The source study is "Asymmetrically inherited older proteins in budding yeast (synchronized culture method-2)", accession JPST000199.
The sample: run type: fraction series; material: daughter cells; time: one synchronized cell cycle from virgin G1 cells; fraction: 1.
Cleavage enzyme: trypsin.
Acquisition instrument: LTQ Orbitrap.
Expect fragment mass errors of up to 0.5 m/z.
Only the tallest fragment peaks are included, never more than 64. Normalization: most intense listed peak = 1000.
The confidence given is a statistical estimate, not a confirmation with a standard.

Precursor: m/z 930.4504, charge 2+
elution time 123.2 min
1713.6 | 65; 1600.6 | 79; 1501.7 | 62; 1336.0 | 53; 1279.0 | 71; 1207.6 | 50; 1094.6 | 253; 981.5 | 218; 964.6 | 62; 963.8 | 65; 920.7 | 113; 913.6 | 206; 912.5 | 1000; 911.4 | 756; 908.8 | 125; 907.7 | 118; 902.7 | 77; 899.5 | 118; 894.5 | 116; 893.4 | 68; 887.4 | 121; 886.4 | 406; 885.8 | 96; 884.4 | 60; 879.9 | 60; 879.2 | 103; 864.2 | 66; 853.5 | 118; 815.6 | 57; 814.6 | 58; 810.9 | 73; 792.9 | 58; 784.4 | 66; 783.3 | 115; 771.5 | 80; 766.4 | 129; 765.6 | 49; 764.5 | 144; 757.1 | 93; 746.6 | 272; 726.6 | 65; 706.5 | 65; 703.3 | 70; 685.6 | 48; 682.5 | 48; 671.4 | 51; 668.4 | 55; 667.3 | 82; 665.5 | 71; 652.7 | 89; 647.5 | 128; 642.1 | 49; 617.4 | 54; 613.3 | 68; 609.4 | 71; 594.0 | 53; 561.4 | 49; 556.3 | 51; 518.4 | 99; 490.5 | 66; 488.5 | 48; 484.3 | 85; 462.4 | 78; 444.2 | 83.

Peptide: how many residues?
Number of residues: 15.

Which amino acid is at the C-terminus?
K, lysine.

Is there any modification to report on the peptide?
Affirmative: oxidation on M2.

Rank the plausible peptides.
DM(ox)FDQIIQFTDMVIK, probability 99%

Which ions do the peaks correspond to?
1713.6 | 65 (?); 1600.6 | 79 (b13); 1501.7 | 62 (b12); 1336.0 | 53 (?); 1279.0 | 71 (?); 1207.6 | 50 (y10); 1094.6 | 253 (y9); 981.5 | 218 (y8); 964.6 | 62 (?); 963.8 | 65 (?); 920.7 | 113 (?); 913.6 | 206 (?); 912.5 | 1000 (?); 911.4 | 756 (?); 908.8 | 125 (?); 907.7 | 118 (?); 902.7 | 77 (?); 899.5 | 118 (?); 894.5 | 116 (?); 893.4 | 68 (?); 887.4 | 121 (?); 886.4 | 406 (?); 885.8 | 96 (?); 884.4 | 60 (?); 879.9 | 60 (?); 879.2 | 103 (b7); 864.2 | 66 (?); 853.5 | 118 (y7); 815.6 | 57 (?); 814.6 | 58 (?); 810.9 | 73 (?); 792.9 | 58 (?); 784.4 | 66 (?); 783.3 | 115 (?); 771.5 | 80 (?); 766.4 | 129 (b6); 765.6 | 49 (?); 764.5 | 144 (?); 757.1 | 93 (?); 746.6 | 272 (?); 726.6 | 65 (?); 706.5 | 65 (y6); 703.3 | 70 (?); 685.6 | 48 (?); 682.5 | 48 (?); 671.4 | 51 (?); 668.4 | 55 (?); 667.3 | 82 (?); 665.5 | 71 (?); 652.7 | 89 (?); 647.5 | 128 (?); 642.1 | 49 (?); 617.4 | 54 (?); 613.3 | 68 (?); 609.4 | 71 (?); 594.0 | 53 (?); 561.4 | 49 (?); 556.3 | 51 (?); 518.4 | 99 (?); 490.5 | 66 (y4); 488.5 | 48 (?); 484.3 | 85 (?); 462.4 | 78 (?); 444.2 | 83 (?).